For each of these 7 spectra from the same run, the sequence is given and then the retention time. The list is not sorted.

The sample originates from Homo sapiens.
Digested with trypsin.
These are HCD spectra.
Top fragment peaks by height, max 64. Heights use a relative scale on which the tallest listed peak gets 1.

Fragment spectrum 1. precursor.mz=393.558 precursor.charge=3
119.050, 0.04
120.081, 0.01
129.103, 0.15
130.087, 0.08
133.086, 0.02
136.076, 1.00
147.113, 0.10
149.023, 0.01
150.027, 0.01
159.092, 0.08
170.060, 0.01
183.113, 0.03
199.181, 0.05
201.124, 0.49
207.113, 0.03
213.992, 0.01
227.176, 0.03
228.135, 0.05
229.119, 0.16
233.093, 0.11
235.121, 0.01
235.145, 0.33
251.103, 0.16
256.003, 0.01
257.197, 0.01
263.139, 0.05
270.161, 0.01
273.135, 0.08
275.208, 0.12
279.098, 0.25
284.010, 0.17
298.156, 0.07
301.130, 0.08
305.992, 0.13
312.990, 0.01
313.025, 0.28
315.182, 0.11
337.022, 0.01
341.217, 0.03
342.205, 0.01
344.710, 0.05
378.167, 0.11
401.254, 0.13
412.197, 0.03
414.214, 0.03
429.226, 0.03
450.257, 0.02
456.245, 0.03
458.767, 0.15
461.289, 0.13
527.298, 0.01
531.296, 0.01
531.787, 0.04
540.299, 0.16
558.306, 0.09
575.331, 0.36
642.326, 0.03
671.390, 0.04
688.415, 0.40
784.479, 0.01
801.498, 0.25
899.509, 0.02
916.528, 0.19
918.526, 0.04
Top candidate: VYDLLNWKK (99%)
Peaks accounted for:
| m/z | ion |
|---|---|
| 136.076 | imm(Y) |
| 201.124 | int DL-CO |
| 688.415 | y5 |
| 575.331 | y4 |
| 235.145 | a2 |
| 279.098 | int YD |
| 801.498 | y6 |
| 916.528 | y7 |
| 251.103 | int YD-CO |
| 540.299 | y8^2 |
| 229.119 | int DL |
| 129.103 | y1-H2O |
| 458.767 | y7^2 |
| 401.254 | y6^2 |
| 461.289 | y3 |
| 275.208 | y2 |
| 378.167 | b3 |
| 315.182 | int WK |
| 147.113 | y1 |
| 558.306 | y4-NH3 |
| 130.087 | y1-NH3 |
| 273.135 | int NW-CO |
| 159.092 | imm(W) |
| 301.130 | int NW |
| 228.135 | int LN |
| 263.139 | b2 |
| 344.710 | y5^2 |
| 199.181 | int LL-CO |
| 671.390 | y5-NH3 |
| 531.787 | y8-NH3^2 |
| 414.214 | int LNW |
| 341.217 | int LLN |
| 456.245 | int DLLN |
| 227.176 | int LL |
| 429.226 | int NWK |
| 450.257 | y7-NH3^2 |
| 342.205 | int DLL |
| 784.479 | y6-NH3 |
| 257.197 | y2-H2O |
| 531.296 | y8-H2O^2 |
| 527.298 | int LLNW |
RT (min): 46.0

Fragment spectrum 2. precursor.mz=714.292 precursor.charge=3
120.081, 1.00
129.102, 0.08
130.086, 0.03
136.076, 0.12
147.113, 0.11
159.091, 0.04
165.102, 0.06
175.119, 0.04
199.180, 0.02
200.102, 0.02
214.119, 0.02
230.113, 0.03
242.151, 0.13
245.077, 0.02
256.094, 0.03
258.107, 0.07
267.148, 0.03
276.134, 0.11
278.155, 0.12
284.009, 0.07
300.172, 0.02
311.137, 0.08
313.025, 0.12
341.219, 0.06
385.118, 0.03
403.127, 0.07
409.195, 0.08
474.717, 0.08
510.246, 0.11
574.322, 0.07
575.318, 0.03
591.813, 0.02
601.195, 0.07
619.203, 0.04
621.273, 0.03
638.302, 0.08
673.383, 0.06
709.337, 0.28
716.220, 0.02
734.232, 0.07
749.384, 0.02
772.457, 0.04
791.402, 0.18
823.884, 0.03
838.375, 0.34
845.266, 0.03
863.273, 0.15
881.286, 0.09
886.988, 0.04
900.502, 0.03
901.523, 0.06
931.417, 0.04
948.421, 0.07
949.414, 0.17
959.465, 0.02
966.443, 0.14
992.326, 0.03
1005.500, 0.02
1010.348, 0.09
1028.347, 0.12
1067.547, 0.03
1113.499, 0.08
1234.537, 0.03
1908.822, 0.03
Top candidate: EGSM[Oxidation]SEDEFFQEAQTMMK (99%)
Peaks accounted for:
| m/z | ion |
|---|---|
| 120.081 | imm(F) |
| 838.375 | y7 |
| 709.337 | y6 |
| 949.414 | y8-NH3 |
| 863.273 | b8-H2O |
| 966.443 | y8 |
| 278.155 | y2 |
| 1028.347 | b9 |
| 510.246 | y4 |
| 276.134 | int FQ |
| 147.113 | y1 |
| 881.286 | b8 |
| 1010.348 | b9-H2O |
| 129.102 | y1-H2O |
| 311.137 | y5-NH3^2 |
| 474.717 | y8-H2O^2 |
| 638.302 | y5 |
| 409.195 | y3 |
| 1113.499 | y9 |
| 403.127 | b4-H2O |
| 258.107 | int QE |
| 948.421 | y8-H2O |
| 734.232 | b7-H2O |
| 619.203 | b6-H2O |
| 130.086 | y1-NH3 |
| 621.273 | y5-NH3 |
| 256.094 | b3-H2O |
| 230.113 | int QT |
| 200.102 | int AQ |
| 245.077 | int ED |
RT (min): 53.0

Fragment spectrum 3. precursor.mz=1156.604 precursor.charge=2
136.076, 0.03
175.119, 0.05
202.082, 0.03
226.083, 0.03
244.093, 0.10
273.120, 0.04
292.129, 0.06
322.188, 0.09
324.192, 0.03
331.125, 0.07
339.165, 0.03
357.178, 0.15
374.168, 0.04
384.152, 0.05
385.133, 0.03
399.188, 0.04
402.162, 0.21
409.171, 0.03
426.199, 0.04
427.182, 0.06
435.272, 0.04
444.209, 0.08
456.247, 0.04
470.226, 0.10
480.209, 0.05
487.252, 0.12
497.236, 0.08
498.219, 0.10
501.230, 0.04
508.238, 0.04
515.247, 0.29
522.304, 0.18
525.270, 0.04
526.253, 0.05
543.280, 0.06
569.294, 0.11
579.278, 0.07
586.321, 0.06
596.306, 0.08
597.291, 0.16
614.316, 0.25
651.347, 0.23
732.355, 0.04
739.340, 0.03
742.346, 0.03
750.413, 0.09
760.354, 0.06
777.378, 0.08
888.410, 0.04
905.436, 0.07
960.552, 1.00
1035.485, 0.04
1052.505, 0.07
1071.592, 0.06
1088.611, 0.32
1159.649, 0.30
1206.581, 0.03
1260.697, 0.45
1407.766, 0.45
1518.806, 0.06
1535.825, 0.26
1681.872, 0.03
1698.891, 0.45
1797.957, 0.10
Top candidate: ASNELVYQFTAQPLVESIFR (99%)
Peaks accounted for:
| m/z | ion |
|---|---|
| 960.552 | y8 |
| 1260.697 | y11 |
| 1407.766 | y12 |
| 1698.891 | y14 |
| 1088.611 | y9 |
| 1159.649 | y10 |
| 515.247 | b5 |
| 1535.825 | y13 |
| 614.316 | b6 |
| 651.347 | y5 |
| 402.162 | b4 |
| 522.304 | y4 |
| 597.291 | b6-NH3 |
| 357.178 | int NEL |
| 487.252 | a5 |
| 244.093 | int NE |
| 1797.957 | y15 |
| 498.219 | b5-NH3 |
| 322.188 | y2 |
| 750.413 | y6 |
| 596.306 | b6-H2O |
| 777.378 | b7 |
| 497.236 | b5-H2O |
| 444.209 | int SNEL |
| 331.125 | int SNE |
| 905.436 | b8 |
| 1052.505 | b9 |
| 760.354 | b7-NH3 |
| 1518.806 | y13-NH3 |
| 1071.592 | y9-NH3 |
| 292.129 | int YQ |
| 586.321 | a6 |
| 175.119 | y1 |
| 384.152 | b4-H2O |
| 374.168 | a4 |
| 273.120 | b3 |
| 888.410 | b8-NH3 |
| 1035.485 | b9-NH3 |
| 456.247 | int NELV |
| 435.272 | y3 |
| 202.082 | int SN |
| 339.165 | int NEL-H2O |
| 385.133 | b4-NH3 |
| 1206.581 | b11-H2O |
| 1681.872 | y14-NH3 |
| 136.076 | imm(Y) |
| 226.083 | int NE-H2O |
RT (min): 59.9

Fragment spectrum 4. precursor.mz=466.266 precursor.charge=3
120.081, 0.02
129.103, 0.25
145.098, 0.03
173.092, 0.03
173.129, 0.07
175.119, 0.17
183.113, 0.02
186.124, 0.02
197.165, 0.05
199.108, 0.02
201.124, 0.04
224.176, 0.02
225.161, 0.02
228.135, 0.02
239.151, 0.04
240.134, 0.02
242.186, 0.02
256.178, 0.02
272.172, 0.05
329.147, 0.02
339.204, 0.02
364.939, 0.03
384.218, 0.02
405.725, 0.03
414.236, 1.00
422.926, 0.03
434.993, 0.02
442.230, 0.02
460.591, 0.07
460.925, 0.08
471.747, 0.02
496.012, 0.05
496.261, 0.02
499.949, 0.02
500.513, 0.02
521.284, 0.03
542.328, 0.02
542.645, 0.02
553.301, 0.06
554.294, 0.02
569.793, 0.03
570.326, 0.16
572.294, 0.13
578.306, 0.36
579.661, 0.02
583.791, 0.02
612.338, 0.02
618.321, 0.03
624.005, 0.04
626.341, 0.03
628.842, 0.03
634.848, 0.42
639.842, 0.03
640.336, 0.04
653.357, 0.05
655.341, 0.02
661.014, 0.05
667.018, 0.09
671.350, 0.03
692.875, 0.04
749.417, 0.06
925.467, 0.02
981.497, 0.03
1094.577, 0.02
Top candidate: KLNVDVRPYHR (99%)
Peaks accounted for:
| m/z | ion |
|---|---|
| 414.236 | y6^2 |
| 634.848 | y10^2 |
| 578.306 | y9^2 |
| 175.119 | y1 |
| 570.326 | b5 |
| 572.294 | y4 |
| 460.925 | p-NH3^3 isotope |
| 460.591 | p-NH3^3 |
| 553.301 | b5-NH3 |
| 569.793 | y9-NH3^2 |
| 405.725 | y6-NH3^2 |
| 521.284 | y8^2 |
| 626.341 | y10-NH3^2 |
| 228.135 | int LN |
| 339.204 | b3-NH3 |
| 256.178 | int VR |
| 471.747 | y7^2 |
| 225.161 | b2-NH3 |
| 925.467 | y7-NH3 |
| 329.147 | int NVD |
| 542.328 | a5 |
| 224.176 | b2-H2O |
| 442.230 | int LNVD |
| 242.186 | b2 |
RT (min): 31.2

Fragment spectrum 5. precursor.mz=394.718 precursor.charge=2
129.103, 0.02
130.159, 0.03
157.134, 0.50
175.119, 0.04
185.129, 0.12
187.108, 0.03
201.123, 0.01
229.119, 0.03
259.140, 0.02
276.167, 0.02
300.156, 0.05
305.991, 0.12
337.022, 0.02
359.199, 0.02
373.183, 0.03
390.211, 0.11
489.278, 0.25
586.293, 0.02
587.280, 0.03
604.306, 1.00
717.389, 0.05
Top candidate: ALDVNTR (99%)
Peaks accounted for:
| m/z | ion |
|---|---|
| 604.306 | y5 |
| 157.134 | a2 |
| 489.278 | y4 |
| 185.129 | b2 |
| 390.211 | y3 |
| 717.389 | y6 |
| 300.156 | b3 |
| 175.119 | y1 |
| 373.183 | y3-NH3 |
| 587.280 | y5-NH3 |
| 229.119 | int LD |
| 586.293 | y5-H2O |
| 259.140 | y2-NH3 |
| 359.199 | y6^2 |
| 276.167 | y2 |
| 201.123 | int LD-CO |
RT (min): 29.1

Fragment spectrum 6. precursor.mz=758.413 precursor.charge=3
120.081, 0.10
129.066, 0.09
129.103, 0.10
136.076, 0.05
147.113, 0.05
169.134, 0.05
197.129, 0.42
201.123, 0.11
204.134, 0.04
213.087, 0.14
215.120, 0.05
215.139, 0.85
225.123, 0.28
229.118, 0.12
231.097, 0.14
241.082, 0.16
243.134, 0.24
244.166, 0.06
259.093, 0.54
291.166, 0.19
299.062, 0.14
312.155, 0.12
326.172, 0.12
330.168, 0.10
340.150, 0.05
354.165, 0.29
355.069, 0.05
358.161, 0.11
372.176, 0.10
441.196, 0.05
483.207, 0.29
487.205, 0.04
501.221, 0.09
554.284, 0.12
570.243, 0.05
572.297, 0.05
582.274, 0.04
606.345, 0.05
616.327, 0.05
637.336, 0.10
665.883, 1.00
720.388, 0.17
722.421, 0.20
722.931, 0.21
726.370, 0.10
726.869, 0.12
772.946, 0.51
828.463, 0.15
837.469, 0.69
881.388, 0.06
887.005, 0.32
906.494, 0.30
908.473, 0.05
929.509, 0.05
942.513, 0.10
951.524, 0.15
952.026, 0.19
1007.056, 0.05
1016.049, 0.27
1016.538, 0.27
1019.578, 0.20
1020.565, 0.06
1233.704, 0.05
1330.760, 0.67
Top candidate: EIEEVETLPTLLGKDTTISGK (99%)
Peaks accounted for:
| m/z | ion |
|---|---|
| 665.883 | y13^2 |
| 215.139 | a2 |
| 837.469 | y16^2 |
| 1330.760 | y13 |
| 259.093 | int EE |
| 772.946 | y15^2 |
| 887.005 | y17^2 |
| 906.494 | y9 |
| 483.207 | b4-H2O |
| 354.165 | b3-H2O |
| 225.123 | b2-H2O |
| 1016.049 | y19^2 |
| 243.134 | b2 |
| 722.421 | y14^2 |
| 1019.578 | y10 |
| 952.026 | y18^2 isotope |
| 291.166 | y3 |
| 241.082 | int EE-H2O |
| 828.463 | y16-H2O^2 |
| 951.524 | y18^2 |
| 231.097 | int ET |
| 213.087 | int ET-H2O |
| 312.155 | int VET-H2O |
| 229.118 | int EV |
| 201.123 | int IS |
| 358.161 | int EEV |
| 129.103 | y1-H2O |
| 372.176 | b3 |
| 942.513 | y18-H2O^2 |
| 330.168 | int VET |
| 501.221 | b4 |
| 340.150 | int EEV-H2O |
| 1233.704 | y12 |
| 606.345 | y6 |
| 147.113 | y1 |
| 487.205 | int EEVE |
| 204.134 | y2 |
| 582.274 | b5-H2O |
RT (min): 50.7

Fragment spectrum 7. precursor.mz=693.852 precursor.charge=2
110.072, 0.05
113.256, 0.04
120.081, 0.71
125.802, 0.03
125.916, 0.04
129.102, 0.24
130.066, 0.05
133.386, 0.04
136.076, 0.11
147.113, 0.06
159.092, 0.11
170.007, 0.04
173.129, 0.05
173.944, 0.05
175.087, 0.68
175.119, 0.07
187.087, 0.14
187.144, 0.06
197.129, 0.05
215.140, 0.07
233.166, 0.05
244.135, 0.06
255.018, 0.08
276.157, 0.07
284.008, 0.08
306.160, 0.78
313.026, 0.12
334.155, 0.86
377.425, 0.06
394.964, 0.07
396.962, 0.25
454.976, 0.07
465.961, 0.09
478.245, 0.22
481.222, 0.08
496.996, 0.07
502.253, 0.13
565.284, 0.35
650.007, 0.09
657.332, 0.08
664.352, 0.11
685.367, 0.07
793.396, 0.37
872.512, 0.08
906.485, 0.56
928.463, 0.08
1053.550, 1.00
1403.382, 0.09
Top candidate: FWFLEVSTETK (99%)
Peaks accounted for:
| m/z | ion |
|---|---|
| 1053.550 | y9 |
| 334.155 | b2 |
| 306.160 | a2 |
| 120.081 | imm(F) |
| 906.485 | y8 |
| 793.396 | y7 |
| 565.284 | y5 |
| 129.102 | y1-H2O |
| 159.092 | imm(W) |
| 664.352 | y6 |
| 481.222 | b3 |
| 147.113 | y1 |
RT (min): 57.4